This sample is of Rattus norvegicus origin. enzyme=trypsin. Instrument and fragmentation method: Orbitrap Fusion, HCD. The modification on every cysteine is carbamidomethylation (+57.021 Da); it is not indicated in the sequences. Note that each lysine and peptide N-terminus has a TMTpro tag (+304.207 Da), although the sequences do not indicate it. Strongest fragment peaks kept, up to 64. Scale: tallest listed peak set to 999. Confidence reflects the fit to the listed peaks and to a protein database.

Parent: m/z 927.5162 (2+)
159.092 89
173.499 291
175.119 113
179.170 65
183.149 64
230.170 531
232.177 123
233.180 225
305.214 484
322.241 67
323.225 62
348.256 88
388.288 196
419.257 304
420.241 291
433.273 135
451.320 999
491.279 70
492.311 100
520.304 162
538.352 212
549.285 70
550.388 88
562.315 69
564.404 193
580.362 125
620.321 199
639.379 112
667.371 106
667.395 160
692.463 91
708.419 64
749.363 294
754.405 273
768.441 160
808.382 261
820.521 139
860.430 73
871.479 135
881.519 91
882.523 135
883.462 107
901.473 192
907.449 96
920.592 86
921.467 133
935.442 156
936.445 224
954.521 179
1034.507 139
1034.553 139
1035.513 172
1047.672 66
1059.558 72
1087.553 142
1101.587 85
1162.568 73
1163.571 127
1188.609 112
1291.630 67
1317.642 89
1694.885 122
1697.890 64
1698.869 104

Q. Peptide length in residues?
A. It contains 10 residues.

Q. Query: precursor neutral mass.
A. 1853.018 Da, the result of (m/z minus 1.00728) times 2.

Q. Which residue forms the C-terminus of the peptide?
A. Residue: lysine (K).

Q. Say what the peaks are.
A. 451.320 y1, 564.404 y2, 692.463 y3, 820.521 y4, 420.241 b1, 491.279 b2, 620.321 b3, 749.363 b4, 935.442 b5, 1034.507 b6, 1162.568 b7, 907.449 a5, 159.092 imm(W), 305.214 tag ion, 1035.513 b6 M+1

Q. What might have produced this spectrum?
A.
- DAEEWVQQLK, 99%

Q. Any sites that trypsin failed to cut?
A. There are none.

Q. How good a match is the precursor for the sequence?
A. The calculated m/z is 927.5163, so the error is -0.1 ppm.

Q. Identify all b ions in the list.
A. b1, b2, b3, b4, b5, b6 and b7.

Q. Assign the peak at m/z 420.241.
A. The peak at m/z 420.241 comes from b1, that is, the first residue (D), charge 1+.